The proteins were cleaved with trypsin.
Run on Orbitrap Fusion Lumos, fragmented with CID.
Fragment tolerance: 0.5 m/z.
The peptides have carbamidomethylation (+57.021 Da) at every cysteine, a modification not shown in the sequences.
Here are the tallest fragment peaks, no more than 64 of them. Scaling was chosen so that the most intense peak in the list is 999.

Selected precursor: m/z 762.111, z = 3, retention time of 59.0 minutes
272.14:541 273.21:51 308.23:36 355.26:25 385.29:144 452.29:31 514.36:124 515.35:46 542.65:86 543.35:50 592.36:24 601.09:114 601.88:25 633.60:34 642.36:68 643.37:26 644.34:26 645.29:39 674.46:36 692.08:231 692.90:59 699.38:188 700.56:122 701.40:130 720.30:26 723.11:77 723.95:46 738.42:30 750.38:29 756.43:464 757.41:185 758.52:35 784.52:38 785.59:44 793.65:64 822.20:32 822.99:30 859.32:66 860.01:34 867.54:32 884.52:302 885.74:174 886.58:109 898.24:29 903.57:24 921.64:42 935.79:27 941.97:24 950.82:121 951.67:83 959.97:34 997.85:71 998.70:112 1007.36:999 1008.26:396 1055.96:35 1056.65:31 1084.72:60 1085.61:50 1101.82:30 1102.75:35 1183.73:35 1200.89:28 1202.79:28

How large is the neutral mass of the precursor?
2283.311 Da [(m/z − 1.00728) × 3].

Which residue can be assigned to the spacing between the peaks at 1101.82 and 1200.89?
Peak-to-peak difference 99.07; matches valine (V), residue mass 99.07.

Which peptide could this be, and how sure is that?
RPPIPIIGGTVVSIQGGQELPR
Confidence: 99%

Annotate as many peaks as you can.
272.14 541 y2
273.21 51 ?
308.23 36 ?
355.26 25 ?
385.29 144 y3
452.29 31 ?
514.36 124 y4
515.35 46 y4 isotope
542.65 86 b11-H2O++ or y10++
543.35 50 ?
592.36 24 ?
601.09 114 b12++
601.88 25 ?
633.60 34 ?
642.36 68 y5
643.37 26 y5 isotope
644.34 26 ?
645.29 39 ?
674.46 36 b6
692.08 231 b14-H2O++
692.90 59 ?
699.38 188 y6
700.56 122 ?
701.40 130 b14++
720.30 26 ?
723.11 77 ?
723.95 46 ?
738.42 30 y7-H2O
750.38 29 ?
756.43 464 y7
757.41 185 y7 isotope
758.52 35 ?
784.52 38 ?
785.59 44 ?
793.65 64 b16++
822.20 32 b17++
822.99 30 ?
859.32 66 ?
860.01 34 ?
867.54 32 ?
884.52 302 y8
885.74 174 ?
886.58 109 ?
898.24 29 ?
903.57 24 ?
921.64 42 ?
935.79 27 ?
941.97 24 ?
950.82 121 b19++
951.67 83 ?
959.97 34 ?
997.85 71 ?
998.70 112 ?
1007.36 999 b20++
1008.26 396 ?
1055.96 35 ?
1056.65 31 ?
1084.72 60 ?
1085.61 50 ?
1101.82 30 b11
1102.75 35 ?
1183.73 35 ?
1200.89 28 b12
1202.79 28 ?

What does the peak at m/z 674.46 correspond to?
The peak at m/z 674.46 is assigned to b6, which represents the first 6 residues (RPPIPI), charge 1+.